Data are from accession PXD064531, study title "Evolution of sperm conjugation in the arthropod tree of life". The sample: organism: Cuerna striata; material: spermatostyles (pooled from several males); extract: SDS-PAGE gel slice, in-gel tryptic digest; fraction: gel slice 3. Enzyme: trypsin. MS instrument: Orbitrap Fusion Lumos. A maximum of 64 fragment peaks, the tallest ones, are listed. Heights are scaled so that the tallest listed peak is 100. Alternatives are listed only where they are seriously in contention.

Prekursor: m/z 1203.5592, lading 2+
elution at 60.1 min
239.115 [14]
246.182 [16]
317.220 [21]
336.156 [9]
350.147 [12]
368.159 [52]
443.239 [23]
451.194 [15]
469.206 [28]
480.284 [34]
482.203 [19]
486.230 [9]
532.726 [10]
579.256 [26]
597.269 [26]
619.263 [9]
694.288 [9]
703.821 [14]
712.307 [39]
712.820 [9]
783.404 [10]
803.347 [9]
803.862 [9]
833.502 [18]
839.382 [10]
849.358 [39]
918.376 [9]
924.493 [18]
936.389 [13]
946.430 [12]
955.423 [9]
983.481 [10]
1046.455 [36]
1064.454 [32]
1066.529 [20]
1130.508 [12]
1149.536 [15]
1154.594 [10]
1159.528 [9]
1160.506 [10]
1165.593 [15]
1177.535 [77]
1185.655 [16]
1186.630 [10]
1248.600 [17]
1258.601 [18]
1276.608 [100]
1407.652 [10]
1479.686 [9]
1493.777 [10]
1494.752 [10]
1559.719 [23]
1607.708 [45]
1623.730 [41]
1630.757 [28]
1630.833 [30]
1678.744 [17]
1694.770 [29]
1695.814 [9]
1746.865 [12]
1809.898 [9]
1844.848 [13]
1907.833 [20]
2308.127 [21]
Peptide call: TEHTQN(deam)HSQIVM(ox)AEAMTYAVK - probable / TEHTQN(deam)HSQIVMAEAM(ox)TYAVK - outside chance
Elemental formula: C101H160N28O36S2
Calculated monoisotopic mass: 2405.0991 Da
Error: +2.0 ppm
Intensity explained: 75%
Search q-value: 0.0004
Measured neutral mass: 2405.104 Da
Matched peaks (top candidate): 239.115 is internal-HT; 246.182 is y2; 317.220 is y3; 336.156 is internal-TYA; 350.147 is b3-H2O; 368.159 is b3; 451.194 is b4-H2O; 469.206 is b4; 480.284 is y4; 482.203 is internal-HTQN(deam); 579.256 is b5-H2O; 597.269 is b5; 694.288 is b6-H2O; 703.821 is b12-NH3^2; 712.307 is b12^2; 783.404 is y7; 803.347 is b14-H2O^2; 803.862 is b14-NH3^2; 839.382 is b15-NH3^2; 849.358 is b7; 918.376 is b8-H2O; 936.389 is b8; 955.423 is b17-NH3^2; 983.481 is y9; 1046.455 is b9-H2O; 1064.454 is b9; 1066.529 is y10-CH4SO; 1130.508 is y10; 1149.536 is a10; 1159.528 is b10-H2O; 1160.506 is b10-NH3; 1165.593 is y11-CH4SO; 1177.535 is b10; 1248.600 is a11; 1258.601 is b11-H2O; 1276.608 is b11; 1493.777 is y14-CH4SO; 1559.719 is b14-CH4SO; 1623.730 is b14; 1630.757 is b15-CH4SO; 1630.833 is y15-CH4SO; 1694.770 is b15